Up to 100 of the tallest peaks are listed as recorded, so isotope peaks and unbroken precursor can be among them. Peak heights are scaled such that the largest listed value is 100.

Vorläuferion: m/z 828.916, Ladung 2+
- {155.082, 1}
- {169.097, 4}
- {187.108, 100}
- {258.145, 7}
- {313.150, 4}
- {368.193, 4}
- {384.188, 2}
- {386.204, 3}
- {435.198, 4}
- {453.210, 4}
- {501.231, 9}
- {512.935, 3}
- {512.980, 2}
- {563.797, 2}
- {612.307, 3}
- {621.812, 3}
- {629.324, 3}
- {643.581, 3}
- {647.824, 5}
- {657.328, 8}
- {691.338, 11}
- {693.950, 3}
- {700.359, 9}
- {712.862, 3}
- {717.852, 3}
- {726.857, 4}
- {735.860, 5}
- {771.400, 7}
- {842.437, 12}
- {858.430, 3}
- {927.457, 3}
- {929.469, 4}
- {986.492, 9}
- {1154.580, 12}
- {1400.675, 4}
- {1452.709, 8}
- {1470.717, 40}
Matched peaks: 187.108 y2 +PA | 258.145 y3 +A | 386.204 b4 | 501.231 b5 +D | 629.324 b6 +K | 700.359 b7 +A | 771.400 b8 +A | 842.437 b9 +A | 929.469 b10 +S | 986.492 b11 +G | 1154.580 b13 +PA | 1470.717 b17 | 735.860 b17²⁺ | 169.097 y2-H2O | 368.193 b4-H2O | 647.824 b15-H2O²⁺ | 691.338 b16-H2O²⁺ | 1452.709 b17-H2O | 726.857 b17-H2O²⁺ | 155.082 internal GP | 313.150 internal ASGP
Proposed sequence: ADKADKAAASGPASASAPA
Match confidence: confident, 99%
Calculated monoisotopic mass: 1655.8115 Da
Matched intensity: 83%
Bonds covered: 11 of 18
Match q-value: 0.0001
Precursor neutral mass: 1655.817 Da
Order not fixed by the main ion series: A1-A4, P12-A13, S14-S16, P18-A19

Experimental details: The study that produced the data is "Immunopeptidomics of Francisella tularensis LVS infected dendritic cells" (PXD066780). Data were acquired on peptides that had not been treated with a protease. Mass spectrometer: Q Exactive.